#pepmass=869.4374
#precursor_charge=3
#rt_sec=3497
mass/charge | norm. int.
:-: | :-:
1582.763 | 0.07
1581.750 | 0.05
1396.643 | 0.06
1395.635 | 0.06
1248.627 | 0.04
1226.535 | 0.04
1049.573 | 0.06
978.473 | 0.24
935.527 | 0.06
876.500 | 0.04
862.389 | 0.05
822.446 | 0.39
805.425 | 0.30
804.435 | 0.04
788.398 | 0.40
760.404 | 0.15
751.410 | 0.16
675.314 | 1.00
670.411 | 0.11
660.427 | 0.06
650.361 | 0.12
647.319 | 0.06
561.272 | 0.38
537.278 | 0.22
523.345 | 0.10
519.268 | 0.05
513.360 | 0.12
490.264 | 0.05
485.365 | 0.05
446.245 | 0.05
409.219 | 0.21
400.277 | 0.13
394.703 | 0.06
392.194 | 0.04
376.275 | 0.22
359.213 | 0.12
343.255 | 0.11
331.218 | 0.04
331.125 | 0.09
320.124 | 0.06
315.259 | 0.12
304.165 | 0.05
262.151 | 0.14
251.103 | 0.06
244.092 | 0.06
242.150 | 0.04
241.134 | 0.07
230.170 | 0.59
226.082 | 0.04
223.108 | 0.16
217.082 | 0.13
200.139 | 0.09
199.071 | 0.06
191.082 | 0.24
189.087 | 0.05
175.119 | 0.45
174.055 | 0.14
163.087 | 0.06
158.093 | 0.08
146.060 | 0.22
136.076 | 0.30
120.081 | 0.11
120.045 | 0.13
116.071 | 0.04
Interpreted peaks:
| m/z | ion |
|---|---|
| 120.081 | F immonium |
| 136.076 | Y immonium |
| 158.093 | y1-NH3 |
| 175.119 | y1 |
| 189.087 | internal SE-CO |
| 199.071 | internal SE-H2O |
| 217.082 | internal SE |
| 223.108 | internal SY-CO |
| 226.082 | internal EN-H2O |
| 230.170 | intact tag |
| 242.150 | internal LQ |
| 244.092 | internal EN |
| 251.103 | internal SY |
| 262.151 | y2 |
| 304.165 | internal IW(+3.99) |
| 331.125 | internal SEN |
| 331.218 | a1 |
| 359.213 | b1 |
| 392.194 | y3-NH3 |
| 409.219 | y3 |
| 446.245 | b2 |
| 490.264 | internal TLQF |
| 519.268 | y4-H2O |
| 537.278 | y4 |
| 561.272 | b3 |
| 647.319 | a4 |
| 650.361 | y5 |
| 675.314 | b4 |
| 751.410 | y6 |
| 760.404 | a5 |
| 788.398 | b5 |
| 804.435 | y7-H2O |
| 805.425 | y7-NH3 |
| 822.446 | y7 |
| 935.527 | y8 |
| 978.473 | b6 |
| 1049.573 | y9 |
| 1248.627 | y11-NH3 |
Peptide: (+229.16)-ESDNIW(+3.99)ISYSENIATLQFSR
Reliability: highly likely
Mods: a TMT 6/10/11-plex tag on the N-terminus and oxidation to kynurenine on W6
Elemental formula: C112[13C]4H177N28[15N]O39
Calculated mass: 2605.2863 Da
Explained intensity: 73%
Bonds covered: 15 of 19
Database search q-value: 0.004
Measured neutral mass: 2605.290 Da
Residues the ladder does not order: I7-E11

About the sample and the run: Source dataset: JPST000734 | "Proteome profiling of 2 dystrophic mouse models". The sample is from Mus musculus. Recorded for this sample: strain: C57BL/6 background; material: tibialis anterior muscle; health: mixed: healthy and Duchenne muscular dystrophy models; time: 16 weeks of age; multiplexed genotypes: wild type, mdx, mdx52 (3 mice each); fraction: IEF fraction 19. enzyme=trypsin. Instrument and fragmentation method: Q Exactive, HCD.